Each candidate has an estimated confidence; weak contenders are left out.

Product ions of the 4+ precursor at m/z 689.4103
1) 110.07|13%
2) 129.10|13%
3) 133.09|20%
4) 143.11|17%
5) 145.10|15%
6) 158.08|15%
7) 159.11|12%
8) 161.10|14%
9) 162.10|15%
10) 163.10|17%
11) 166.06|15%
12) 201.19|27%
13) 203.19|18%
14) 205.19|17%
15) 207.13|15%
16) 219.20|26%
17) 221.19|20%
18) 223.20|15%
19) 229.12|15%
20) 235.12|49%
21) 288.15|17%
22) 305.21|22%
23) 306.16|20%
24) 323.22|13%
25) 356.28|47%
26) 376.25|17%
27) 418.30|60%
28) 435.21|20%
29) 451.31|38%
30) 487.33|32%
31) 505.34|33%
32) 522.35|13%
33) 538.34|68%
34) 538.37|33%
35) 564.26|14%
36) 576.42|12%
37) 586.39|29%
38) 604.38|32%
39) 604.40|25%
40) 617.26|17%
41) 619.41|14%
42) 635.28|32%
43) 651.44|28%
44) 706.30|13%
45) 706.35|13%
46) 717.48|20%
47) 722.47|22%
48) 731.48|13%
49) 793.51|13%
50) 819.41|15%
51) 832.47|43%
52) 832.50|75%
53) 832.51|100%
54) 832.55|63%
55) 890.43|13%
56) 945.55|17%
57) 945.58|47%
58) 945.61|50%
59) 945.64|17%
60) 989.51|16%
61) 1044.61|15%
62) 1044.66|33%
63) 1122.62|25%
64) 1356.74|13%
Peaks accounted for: imm(H) (110.07) | internal-APH (306.16) | b1 (418.30) | y1 (451.31) | b2-18 (487.33) | b2 (505.34) | y2 (538.34) | b3-18 (586.39) | b3 (604.40) | internal-PHAEEA (635.28) | y3 (651.44) | b4 (717.48) | y4 (722.47) | y5 (793.51) | b5 (832.51) | b6 (945.58) | b7 (1044.66) | y8 (1122.62) | y10 (1356.74)
Plausible peptides:
1. (itraq8)-LSVLDLVVALAPHAEEAAISK(itraq8) (confidence 99%)
Molecular formula: C111[13C]14H212N30[15N]2O36
Monoisotopic mass: 2753.6152 Da
Precursor error: -1.1 ppm
Share of listed intensity explained: 40%
Bonds covered: 14 of 20
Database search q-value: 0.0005
Observed mass: 2753.612 Da

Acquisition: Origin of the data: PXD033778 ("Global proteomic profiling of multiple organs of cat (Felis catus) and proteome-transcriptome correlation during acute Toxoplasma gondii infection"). Sample source (organism): Felis catus. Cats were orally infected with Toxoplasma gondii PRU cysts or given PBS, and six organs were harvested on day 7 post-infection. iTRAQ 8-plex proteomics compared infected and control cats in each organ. Conditions of this sample: time: 7 days post-infection. For digestion, trypsin was used. The experiment used TripleTOF 5600 as its mass spectrometer.